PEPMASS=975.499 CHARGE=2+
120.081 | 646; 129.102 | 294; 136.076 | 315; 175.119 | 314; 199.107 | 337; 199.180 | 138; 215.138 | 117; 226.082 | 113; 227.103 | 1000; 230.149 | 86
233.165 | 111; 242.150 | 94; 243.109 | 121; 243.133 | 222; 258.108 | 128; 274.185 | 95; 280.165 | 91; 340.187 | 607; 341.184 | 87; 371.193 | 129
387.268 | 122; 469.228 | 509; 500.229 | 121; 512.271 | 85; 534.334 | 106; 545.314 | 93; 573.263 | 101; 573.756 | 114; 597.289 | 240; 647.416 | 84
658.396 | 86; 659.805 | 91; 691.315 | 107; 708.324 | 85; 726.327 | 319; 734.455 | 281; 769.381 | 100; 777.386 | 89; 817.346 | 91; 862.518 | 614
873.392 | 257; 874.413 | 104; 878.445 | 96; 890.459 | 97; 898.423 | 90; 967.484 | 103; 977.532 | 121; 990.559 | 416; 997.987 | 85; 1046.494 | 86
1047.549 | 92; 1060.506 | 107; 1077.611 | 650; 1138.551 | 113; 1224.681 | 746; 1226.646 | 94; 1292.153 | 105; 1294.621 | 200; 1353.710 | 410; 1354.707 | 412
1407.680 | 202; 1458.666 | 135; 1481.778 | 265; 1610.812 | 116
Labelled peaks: {"175.119": "y1", "274.185": "y2", "387.268": "y3", "534.334": "y4", "647.416": "y5", "734.455": "y6", "862.518": "y8", "990.559": "y9", "1077.611": "y10", "1224.681": "y11", "1353.710": "y12", "1481.778": "y13", "1610.812": "y14", "227.103": "b2", "340.187": "b3", "469.228": "b4", "597.289": "b5", "726.327": "b6", "873.392": "b7", "708.324": "b6-H2O", "199.107": "a2", "215.138": "int EL-CO", "243.133": "int EL", "258.108": "int EQ", "371.193": "int LEQ", "120.081": "immonium F", "1354.707": "y12 isotope"}
Hits:
- PELEQEFSQGASLFLVR - 99%
Elemental formula: C88H136N22O28 | Explained intensity: 68%

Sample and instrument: Species: Homo sapiens. Precursor fragmentation: HCD.